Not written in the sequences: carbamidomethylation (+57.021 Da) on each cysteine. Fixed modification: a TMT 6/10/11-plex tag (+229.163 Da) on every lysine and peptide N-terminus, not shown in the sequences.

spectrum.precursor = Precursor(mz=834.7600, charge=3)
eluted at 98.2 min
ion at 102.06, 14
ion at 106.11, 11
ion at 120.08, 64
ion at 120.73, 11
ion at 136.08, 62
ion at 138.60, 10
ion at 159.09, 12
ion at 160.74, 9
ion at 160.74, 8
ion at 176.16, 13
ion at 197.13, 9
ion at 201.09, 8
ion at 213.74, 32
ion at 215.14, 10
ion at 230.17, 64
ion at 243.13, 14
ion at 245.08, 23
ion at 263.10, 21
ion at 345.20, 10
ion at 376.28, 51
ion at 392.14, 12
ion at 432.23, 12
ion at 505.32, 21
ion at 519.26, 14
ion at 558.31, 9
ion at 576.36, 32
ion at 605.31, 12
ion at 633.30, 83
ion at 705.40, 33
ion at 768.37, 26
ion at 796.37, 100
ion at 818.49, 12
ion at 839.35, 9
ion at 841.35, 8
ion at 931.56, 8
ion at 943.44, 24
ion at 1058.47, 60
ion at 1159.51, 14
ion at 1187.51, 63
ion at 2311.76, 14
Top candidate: DSSNYFDEIEAALLEAEK
Estimated confidence: 99%
Modified residues: only the fixed ones
Calculated mass: 2501.2579 Da
Explained intensity: 85%
Backbone bonds with an ion: 14 of 17
Protein: Survival of motor neuron-related-splicing factor 30 (Spf30, Q95RI7)
Order taken from the database: I9-A12
Peak assignments:
Imm-E	102.06
Imm-F	120.08
Imm-Y	136.08
int EA	201.09
int EI-CO	215.14
intact tag	230.17
int EI	243.13
int DE	245.08
int FD	263.10
b1	345.20
y1	376.28
int FDE	392.14
b2	432.23
y2	505.32
b3	519.26
y3	576.36
a4	605.31
b4	633.30
y4	705.40
a5	768.37
b5	796.37
y5	818.49
y6	931.56
b6	943.44
b7	1058.47
a8	1159.51
b8	1187.51

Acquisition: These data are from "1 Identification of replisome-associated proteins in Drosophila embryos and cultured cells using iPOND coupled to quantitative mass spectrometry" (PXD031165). The sample under study is from Drosophila melanogaster. Sample details: material: whole embryos; time: 3-5 h after egg laying (post-MZT); extract: iPOND streptavidin pull-down of EdU-labelled nascent chromatin; multiplexed conditions: EdU pulse and thymidine chase replicates. Protease used: trypsin. Method used for fragmentation: HCD.